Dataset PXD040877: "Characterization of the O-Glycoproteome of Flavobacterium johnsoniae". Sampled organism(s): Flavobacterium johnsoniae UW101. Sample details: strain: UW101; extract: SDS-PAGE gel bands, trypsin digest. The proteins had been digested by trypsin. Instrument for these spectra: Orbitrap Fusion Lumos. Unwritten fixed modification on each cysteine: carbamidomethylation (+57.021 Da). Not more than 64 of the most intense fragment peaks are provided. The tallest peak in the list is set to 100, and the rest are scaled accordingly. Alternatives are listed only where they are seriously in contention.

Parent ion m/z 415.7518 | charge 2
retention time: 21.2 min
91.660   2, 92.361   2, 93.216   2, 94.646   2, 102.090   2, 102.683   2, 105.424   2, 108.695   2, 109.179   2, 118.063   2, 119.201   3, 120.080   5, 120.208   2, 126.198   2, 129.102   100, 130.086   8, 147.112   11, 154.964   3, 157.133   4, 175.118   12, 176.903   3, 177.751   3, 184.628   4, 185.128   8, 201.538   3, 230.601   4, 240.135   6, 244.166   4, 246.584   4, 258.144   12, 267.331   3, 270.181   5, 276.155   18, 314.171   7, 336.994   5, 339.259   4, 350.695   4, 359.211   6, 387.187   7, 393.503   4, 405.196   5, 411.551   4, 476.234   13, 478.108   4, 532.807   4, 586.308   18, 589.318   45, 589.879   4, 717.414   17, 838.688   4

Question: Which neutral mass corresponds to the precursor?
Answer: 829.489 Da, the result of (m/z minus 1.00728) times 2.

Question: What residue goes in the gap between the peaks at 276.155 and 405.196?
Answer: The residue matching the gap of 129.041 is glutamate (E), residue mass 129.043.

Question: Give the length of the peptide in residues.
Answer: 7 amino acid residues.

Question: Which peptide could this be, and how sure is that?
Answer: IKLAEEK [firm]

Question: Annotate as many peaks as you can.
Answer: 129.102 (y_1-H2O), 130.086 (y_1-NH3), 147.112 (y_1), 258.144 (y_2-H2O), 276.155 (y_2), 314.171 (internal LAE), 350.695 (y_6-NH3²⁺), 359.211 (y_6²⁺), 387.187 (y_3-H2O), 405.196 (y_3), 476.234 (y_4), 589.318 (y_5), 717.414 (y_6)

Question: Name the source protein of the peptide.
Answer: RND efflux system, outer membrane lipoprotein, NodT family (Fjoh_3226, A5FEY6), residues 401 to 407.